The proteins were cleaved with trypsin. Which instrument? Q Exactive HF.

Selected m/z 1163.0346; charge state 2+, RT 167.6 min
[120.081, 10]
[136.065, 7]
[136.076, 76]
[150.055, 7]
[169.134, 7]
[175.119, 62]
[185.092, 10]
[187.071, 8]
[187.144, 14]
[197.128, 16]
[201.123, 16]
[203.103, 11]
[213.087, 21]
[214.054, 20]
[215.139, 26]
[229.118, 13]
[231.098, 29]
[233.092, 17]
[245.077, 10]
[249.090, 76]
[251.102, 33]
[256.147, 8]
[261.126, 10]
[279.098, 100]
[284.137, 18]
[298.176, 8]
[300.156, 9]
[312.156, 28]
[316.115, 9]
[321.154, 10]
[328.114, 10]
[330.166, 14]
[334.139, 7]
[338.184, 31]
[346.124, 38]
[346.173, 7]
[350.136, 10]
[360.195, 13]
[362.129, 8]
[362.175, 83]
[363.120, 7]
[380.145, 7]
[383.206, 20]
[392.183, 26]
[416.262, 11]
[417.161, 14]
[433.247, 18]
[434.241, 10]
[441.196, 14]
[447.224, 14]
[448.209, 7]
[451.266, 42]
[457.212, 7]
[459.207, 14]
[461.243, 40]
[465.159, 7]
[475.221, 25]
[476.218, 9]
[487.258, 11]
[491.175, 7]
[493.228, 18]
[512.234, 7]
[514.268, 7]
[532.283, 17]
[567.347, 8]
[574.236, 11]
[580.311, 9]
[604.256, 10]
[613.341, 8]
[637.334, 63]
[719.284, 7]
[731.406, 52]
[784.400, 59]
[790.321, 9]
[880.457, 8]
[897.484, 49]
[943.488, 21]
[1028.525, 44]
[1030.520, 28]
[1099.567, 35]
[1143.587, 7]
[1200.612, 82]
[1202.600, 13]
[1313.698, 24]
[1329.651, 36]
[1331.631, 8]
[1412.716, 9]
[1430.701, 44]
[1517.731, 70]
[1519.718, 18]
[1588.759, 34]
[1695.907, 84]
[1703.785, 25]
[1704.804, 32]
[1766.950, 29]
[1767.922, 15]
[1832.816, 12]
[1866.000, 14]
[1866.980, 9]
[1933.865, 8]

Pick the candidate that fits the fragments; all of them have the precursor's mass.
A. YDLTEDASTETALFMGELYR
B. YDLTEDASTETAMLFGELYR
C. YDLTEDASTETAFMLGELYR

Best fit: B
Count the b and y ions that match: 18 for A, 20 for B and 18 for C.

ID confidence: high, 99%
Annotated peaks: b2 (279.098), y10 (1200.612), immonium Y (136.076), y13 (1517.731), y5 (637.334), y1 (175.119), y6 (784.400), y7 (897.484), y12 (1430.701), y8 (1028.525), y3 (451.266), internal TED (346.124), y11 (1329.651), y9 (1099.567), y14 (1588.759), a2 (251.102), y2 (338.184), internal TE (231.098), internal DLT-H2O (312.156), b3 (392.183), internal LT (215.139), y15 (1703.785), b4-H2O (475.221), internal TE-H2O (213.087), b4 (493.228), internal LT-H2O (197.128), internal DL-CO (201.123), internal DLTE (459.207), internal DLT (330.166), internal LFGE (447.224), internal LT-CO (187.144), internal TEDA (417.161), internal DL (229.118), y16 (1832.816), internal TE-CO (203.103), y2-NH3 (321.154), internal TED-H2O (328.114), y3-NH3 (434.241), immonium F (120.081), b5-H2O (604.256), internal ED (245.077), b7-H2O (790.321), y4 (580.311), internal GEL (300.156), internal EDA (316.115), internal DA (187.071), y17 (1933.865), y7-NH3 (880.457), b6-H2O (719.284), internal FGE (334.139)
Likely also present: TM[Oxidation]LVVAPWVLGLSPDSVEIQR, 2+, precursor 1163.63. Ions: b2 (249.090), b3 (362.175), y3 (416.262), b4 (461.243), y6 (731.406), y8 (943.488), y9 (1030.520), y15 (1695.907), y16 (1766.950)